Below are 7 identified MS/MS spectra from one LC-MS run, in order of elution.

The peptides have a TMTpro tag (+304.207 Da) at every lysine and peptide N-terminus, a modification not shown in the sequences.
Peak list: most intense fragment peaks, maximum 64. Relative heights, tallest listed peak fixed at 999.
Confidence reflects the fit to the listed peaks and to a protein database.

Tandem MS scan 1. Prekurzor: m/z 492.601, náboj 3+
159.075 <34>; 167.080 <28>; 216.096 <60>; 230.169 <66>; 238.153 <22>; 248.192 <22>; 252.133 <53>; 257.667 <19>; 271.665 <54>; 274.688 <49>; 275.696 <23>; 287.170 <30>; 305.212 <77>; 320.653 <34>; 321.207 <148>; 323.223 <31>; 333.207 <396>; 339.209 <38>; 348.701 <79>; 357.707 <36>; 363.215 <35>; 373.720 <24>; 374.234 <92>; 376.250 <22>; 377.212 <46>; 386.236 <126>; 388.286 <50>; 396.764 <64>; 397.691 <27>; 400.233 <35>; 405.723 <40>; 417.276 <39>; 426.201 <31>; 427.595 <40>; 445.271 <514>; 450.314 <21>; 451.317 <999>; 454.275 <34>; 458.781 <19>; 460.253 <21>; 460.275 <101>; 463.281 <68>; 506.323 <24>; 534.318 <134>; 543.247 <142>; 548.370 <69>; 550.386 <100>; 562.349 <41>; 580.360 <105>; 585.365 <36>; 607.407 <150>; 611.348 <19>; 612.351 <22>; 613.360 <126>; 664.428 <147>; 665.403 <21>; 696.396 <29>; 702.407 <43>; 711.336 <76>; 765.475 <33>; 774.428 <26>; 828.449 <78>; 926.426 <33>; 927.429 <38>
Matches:
* S(+79.97)APATGGVK, probability 0.90
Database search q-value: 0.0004
Stretches of unproven order: S1-A2, P3-A4
Ion assignments: internal-TG at 159.075, internal-TGG at 216.096, y2^2 at 275.696, cleaved tag at 305.212, y5-H2O^2 at 374.234, b2-H3PO4 at 445.271, y1 at 451.317, b2 at 543.247, y2 at 550.386, y3 at 607.407, b4-H3PO4 at 613.360, y4 at 664.428, b4 at 711.336, y5 at 765.475, b7-H3PO4 at 828.449, b7 at 926.426, b7 isotope at 927.429

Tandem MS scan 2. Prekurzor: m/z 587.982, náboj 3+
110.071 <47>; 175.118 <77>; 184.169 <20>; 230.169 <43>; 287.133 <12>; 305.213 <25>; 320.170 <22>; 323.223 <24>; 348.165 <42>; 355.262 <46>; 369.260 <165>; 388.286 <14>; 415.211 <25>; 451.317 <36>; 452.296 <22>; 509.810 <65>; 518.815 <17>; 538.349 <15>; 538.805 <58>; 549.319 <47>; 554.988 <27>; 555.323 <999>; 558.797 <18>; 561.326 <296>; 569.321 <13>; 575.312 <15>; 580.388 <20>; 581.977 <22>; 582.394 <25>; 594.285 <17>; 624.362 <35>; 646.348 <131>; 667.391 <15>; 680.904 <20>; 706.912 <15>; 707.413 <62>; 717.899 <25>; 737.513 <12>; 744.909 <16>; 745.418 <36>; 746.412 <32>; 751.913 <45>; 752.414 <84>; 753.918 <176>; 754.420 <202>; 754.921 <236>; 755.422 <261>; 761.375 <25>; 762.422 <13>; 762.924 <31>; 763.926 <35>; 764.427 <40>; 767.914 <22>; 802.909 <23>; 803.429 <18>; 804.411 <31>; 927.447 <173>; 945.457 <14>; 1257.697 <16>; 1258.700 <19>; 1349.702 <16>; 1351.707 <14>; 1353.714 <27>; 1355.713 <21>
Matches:
* KPS(+79.97)DASAIER, probability 0.99
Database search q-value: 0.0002
Stretches of unproven order: P2-S3, S6-E9
Ion assignments: y1 at 175.118, y2-NH3 at 287.133, cleaved tag at 305.213, b1^2 at 369.260, b3-H3PO4^2 at 452.296, b4-H3PO4^2 at 509.810, prec-H3PO4^3 at 555.323, b4^2 at 558.797, y5 at 575.312, prec-H2O^3 at 581.977, b7-H3PO4^2 at 624.362, y6 at 646.348, b8-H3PO4^2 at 680.904, b1 at 737.513, b9-H3PO4^2 at 745.418, y7 at 761.375, y9-H3PO4 at 927.447

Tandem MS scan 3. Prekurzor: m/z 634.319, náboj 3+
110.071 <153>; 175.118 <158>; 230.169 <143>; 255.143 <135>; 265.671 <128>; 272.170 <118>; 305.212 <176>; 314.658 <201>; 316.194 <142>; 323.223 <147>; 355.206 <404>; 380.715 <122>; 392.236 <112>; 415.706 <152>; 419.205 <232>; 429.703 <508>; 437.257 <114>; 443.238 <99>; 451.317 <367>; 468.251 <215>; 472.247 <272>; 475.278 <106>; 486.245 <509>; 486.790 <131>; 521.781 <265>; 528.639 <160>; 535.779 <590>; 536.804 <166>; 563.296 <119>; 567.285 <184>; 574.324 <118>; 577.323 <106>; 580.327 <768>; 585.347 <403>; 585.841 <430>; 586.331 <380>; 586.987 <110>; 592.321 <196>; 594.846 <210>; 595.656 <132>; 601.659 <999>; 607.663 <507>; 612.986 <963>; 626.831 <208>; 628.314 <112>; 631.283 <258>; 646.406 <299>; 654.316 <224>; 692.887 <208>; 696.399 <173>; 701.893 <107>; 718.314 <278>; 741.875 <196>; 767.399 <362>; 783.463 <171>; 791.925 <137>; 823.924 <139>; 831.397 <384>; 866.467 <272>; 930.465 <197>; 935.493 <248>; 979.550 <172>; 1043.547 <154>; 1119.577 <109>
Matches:
* RS(+79.97)TELVLSPDM(+15.99)PR, probability 0.98
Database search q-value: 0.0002
Stretches of unproven order: R1-S2, T3-E4, P9-D10
Ion assignments: y1 at 175.118, y2-NH3 at 255.143, b2-H3PO4^2 at 265.671, y2 at 272.170, cleaved tag at 305.212, b2^2 at 314.658, b3-H3PO4^2 at 316.194, y3-CH4SO at 355.206, b4-H3PO4^2 at 380.715, y3 at 419.205, b4^2 at 429.703, b5-H3PO4^2 at 437.257, b5^2 at 486.245, b6-H3PO4^2 at 486.790, b6^2 at 535.779, y5-CH4SO at 567.285, b7^2 at 592.321, prec-H3PO4^3 at 601.659, prec-CH4SO^3 at 612.986, b8-H2O^2 at 626.831, b2 at 628.314, y5 at 631.283, y6-CH4SO at 654.316, b10-H3PO4^2 at 692.887, y6 at 718.314, b10^2 at 741.875, y7-CH4SO at 767.399, y7 at 831.397, y8-CH4SO at 866.467, y8 at 930.465, y9-CH4SO at 979.550, y9 at 1043.547

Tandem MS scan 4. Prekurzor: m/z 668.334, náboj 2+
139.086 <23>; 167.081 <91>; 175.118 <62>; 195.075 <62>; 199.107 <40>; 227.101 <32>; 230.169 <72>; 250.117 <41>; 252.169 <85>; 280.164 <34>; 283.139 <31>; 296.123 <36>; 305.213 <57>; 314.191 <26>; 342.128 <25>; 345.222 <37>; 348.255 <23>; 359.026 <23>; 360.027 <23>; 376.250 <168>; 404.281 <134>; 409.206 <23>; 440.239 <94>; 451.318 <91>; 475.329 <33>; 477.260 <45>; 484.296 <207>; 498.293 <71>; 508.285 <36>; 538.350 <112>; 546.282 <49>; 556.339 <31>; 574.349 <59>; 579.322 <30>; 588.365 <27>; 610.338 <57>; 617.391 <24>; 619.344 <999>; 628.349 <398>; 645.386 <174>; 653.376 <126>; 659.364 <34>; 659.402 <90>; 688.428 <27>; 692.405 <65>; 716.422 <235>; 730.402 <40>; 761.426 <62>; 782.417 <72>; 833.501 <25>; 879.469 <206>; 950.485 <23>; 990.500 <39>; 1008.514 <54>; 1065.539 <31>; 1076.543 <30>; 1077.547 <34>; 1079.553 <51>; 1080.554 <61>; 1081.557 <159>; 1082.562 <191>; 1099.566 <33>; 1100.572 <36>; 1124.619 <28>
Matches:
* GDS(+79.97)LAYGLR, probability 0.98
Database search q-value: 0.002
Stretches of unproven order: G1-D2, G7-L8
Ion assignments: y1 at 175.118, cleaved tag at 305.213, y3 at 345.222, b2 at 477.260, y4 at 508.285, b3-H3PO4 at 546.282, y5 at 579.322, prec-H3PO4^2 at 619.344, b4-H3PO4 at 659.364, y6 at 692.405, b5-H3PO4 at 730.402, y7-H3PO4 at 761.426, b7-H3PO4 at 950.485

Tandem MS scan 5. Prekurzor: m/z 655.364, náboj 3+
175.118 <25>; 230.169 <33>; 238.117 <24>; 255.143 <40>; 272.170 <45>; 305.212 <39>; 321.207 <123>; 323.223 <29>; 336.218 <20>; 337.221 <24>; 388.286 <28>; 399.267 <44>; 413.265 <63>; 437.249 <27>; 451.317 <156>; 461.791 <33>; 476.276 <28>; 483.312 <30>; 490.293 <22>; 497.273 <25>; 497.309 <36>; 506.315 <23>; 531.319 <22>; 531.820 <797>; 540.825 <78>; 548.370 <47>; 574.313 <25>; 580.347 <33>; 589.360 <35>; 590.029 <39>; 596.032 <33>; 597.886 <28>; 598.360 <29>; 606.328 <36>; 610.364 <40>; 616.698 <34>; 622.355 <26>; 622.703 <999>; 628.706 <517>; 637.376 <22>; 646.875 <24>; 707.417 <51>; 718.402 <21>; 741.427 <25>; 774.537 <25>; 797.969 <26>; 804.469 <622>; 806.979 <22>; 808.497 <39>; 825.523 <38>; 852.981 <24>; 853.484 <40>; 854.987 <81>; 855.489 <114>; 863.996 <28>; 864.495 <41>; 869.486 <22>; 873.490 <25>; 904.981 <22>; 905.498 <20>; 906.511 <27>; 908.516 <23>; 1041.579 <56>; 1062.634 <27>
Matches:
* RPGPLPAS(+79.97)PPPQLPR, probability 0.99
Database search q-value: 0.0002
Stretches of unproven order: R1-L5, P11-L13
Ion assignments: y1 at 175.118, y2-NH3 at 255.143, y2 at 272.170, cleaved tag at 305.212, b5^2 at 413.265, y8-H3PO4^2 at 437.249, b6^2 at 461.791, b7^2 at 497.309, b8-H3PO4^2 at 531.820, b9-H3PO4^2 at 580.347, b3-NH3 at 598.360, y5 at 610.364, prec-H3PO4^3 at 622.703, y6 at 707.417, b12-H3PO4^2 at 741.427, b13-H3PO4^2 at 797.969, y7 at 804.469, b5-NH3 at 808.497, b5 at 825.523, y8-H3PO4 at 873.490, y10-H3PO4 at 1041.579, b8-H3PO4 at 1062.634

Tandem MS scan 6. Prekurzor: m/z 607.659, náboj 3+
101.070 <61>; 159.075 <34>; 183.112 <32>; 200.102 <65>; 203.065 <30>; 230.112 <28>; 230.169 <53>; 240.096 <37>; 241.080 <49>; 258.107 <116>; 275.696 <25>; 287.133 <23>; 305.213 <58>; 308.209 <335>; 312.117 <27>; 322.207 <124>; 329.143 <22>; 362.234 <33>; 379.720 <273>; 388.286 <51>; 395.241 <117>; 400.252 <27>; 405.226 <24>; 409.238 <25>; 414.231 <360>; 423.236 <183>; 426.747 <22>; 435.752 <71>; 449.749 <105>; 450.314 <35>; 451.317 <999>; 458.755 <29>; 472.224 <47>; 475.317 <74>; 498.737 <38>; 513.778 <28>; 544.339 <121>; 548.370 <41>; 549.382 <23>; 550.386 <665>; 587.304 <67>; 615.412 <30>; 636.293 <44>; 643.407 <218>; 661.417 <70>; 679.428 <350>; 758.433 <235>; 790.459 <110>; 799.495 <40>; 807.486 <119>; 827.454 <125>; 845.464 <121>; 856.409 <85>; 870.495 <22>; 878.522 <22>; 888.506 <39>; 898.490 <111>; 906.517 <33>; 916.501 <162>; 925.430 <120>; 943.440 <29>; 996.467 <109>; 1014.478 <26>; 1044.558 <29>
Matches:
* GLS(+79.97)VDSAQEVK, probability 0.99
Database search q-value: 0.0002
Stretches of unproven order: S3-D5
Ion assignments: imm Q at 101.070, internal-SA at 159.075, internal-AQ at 200.102, internal-DS at 203.065, internal-QE-CO at 230.112, internal-QE-H2O at 240.096, internal-QE at 258.107, y2^2 at 275.696, internal-SAQ at 287.133, cleaved tag at 305.213, internal-AQE at 329.143, b1 at 362.234, y4-H2O^2 at 395.241, y1 at 451.317, b2 at 475.317, b3-H3PO4 at 544.339, y2 at 550.386, b4-H3PO4 at 643.407, y3-H2O at 661.417, y3 at 679.428, b5-H3PO4 at 758.433, y4-NH3 at 790.459, y4 at 807.486, b6-H3PO4 at 845.464, b5 at 856.409, y5 at 878.522, b7-H3PO4 at 916.501, b6-H2O at 925.430, b6 at 943.440, b7-H2O at 996.467, b7 at 1014.478, b8-H3PO4 at 1044.558

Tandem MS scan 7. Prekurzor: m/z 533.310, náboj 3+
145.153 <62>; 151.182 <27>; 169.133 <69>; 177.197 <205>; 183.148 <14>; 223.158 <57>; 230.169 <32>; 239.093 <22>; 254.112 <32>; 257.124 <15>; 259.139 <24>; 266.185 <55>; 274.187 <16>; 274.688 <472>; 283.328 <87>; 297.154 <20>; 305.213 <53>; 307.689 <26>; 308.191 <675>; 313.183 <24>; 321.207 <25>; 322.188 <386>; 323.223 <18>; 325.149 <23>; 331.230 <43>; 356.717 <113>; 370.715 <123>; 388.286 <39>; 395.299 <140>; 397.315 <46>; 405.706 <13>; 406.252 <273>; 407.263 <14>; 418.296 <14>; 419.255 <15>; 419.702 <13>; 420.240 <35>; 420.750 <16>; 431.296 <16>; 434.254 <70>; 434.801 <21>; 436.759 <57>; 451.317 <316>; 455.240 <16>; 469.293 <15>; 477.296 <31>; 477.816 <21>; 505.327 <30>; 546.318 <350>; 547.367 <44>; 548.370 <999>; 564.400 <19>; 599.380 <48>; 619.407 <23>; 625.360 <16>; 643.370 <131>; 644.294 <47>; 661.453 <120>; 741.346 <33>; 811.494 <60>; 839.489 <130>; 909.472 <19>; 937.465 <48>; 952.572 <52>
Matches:
* TAS(+79.97)PPVLPK, probability 0.99
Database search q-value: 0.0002
Stretches of unproven order: T1-A2, P5-V6
Ion assignments: y2^2 at 274.688, cleaved tag at 305.213, y3^2 at 331.230, internal-PPVL at 407.263, y1 at 451.317, b2 at 477.296, y6^2 at 477.816, b3-H3PO4 at 546.318, y2 at 548.370, b4-H3PO4 at 643.370, b3 at 644.294, y3 at 661.453, b4 at 741.346, b6-H3PO4 at 839.489, a6 at 909.472, b6 at 937.465, b7-H3PO4 at 952.572

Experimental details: Phosphoproteomics runs (pSer/pThr/pTyr) of TMT-labelled multiplexed samples, acquired in several TMT batches, each fractionated before LC-MS. TMT-labelled peptides enriched for phosphopeptides (pS/pT/pY), fractionated, analysed by LC-MS with a 180 min gradient. Experimental condition: fraction: 5. For digestion, trypsin was used. Which fragmentation method? HCD.